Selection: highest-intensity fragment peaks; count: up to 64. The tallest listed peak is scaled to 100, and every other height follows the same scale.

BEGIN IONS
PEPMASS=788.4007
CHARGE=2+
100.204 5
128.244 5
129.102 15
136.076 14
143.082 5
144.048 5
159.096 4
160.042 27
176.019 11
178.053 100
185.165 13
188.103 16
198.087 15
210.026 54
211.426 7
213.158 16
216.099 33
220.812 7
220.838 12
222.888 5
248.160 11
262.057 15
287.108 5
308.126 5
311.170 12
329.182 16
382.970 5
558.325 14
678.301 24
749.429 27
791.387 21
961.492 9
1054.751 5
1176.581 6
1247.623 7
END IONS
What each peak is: {"y2 +TK": 248.16, "y7": 678.30, "y8 +L": 791.39, "y10 +GL": 961.49, "y12 +TN": 1176.58, "y13 +A": 1247.62, "b2 +NT": 216.10, "b3 +L": 329.18, "y1-H2O": 129.10, "b2-H2O": 198.09, "b3-H2O": 311.17, "a2": 188.10}
Rank 1: NTLATNGLLGSNGDTK
How sure: 90%
PTMs: none
Elemental formula: C64H110N20O26
Theoretical neutral mass: 1574.7900 Da
Error: -2.0 ppm
Explained intensity: 33%
Bond coverage: 7 of 15
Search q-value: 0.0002

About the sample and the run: Proteolysis: trypsin. The instrument in this experiment was Orbitrap Fusion. Charge deconvolution was applied to those fragments whose charge was readable.